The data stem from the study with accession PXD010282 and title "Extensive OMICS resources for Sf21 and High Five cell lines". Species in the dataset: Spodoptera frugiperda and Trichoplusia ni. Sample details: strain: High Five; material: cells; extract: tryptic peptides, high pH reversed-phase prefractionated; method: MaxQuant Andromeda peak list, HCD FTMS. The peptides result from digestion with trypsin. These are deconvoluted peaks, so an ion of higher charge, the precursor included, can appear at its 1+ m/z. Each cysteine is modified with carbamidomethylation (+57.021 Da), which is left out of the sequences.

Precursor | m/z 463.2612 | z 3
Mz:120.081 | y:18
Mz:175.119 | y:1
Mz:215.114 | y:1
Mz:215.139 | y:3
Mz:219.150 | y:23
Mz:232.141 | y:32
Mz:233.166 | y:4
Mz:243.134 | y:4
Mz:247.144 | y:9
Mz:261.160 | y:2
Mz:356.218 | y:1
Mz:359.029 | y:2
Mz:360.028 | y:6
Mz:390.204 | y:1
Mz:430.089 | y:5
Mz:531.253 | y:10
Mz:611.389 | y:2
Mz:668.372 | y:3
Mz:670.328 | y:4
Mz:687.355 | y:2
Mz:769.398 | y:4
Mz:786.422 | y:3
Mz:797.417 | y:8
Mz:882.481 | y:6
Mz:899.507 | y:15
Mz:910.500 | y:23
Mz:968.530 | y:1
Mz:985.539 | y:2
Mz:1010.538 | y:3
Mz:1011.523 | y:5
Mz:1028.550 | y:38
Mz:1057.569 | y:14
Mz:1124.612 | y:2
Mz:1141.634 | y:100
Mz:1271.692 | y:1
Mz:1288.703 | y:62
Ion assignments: [(175.12, "y1 +R"), (232.14, "y2 +G"), (531.25, "y5 +PSD"), (687.36, "y6 +R"), (786.42, "y7 +V"), (899.51, "y8 +L"), (1028.55, "y9 +E"), (1141.63, "y10 +I"), (1288.70, "y11 +F"), (247.14, "b2 +VF"), (215.11, "y2-NH3"), (670.33, "y6-NH3"), (769.40, "y7-NH3"), (882.48, "y8-NH3"), (1010.54, "y9-H2O"), (1011.52, "y9-NH3"), (1124.61, "y10-NH3"), (219.15, "a2"), (215.14, "IE-CO internal"), (233.17, "FI-CO internal"), (243.13, "IE internal"), (261.16, "FI internal"), (356.22, "IEL internal"), (390.20, "FIE internal"), (120.08, "imm F")]
Best candidate: VFIELVRPSDGR
Confidence in the match: confident, 99%
PTMs: none
Molecular formula: C62H102N18O18
Monoisotopic mass: 1386.7619 Da
Error: -0.1 ppm
Cleavages seen: 9 of 11
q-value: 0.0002
Species: Trichoplusia ni
Observed mass: 1386.762 Da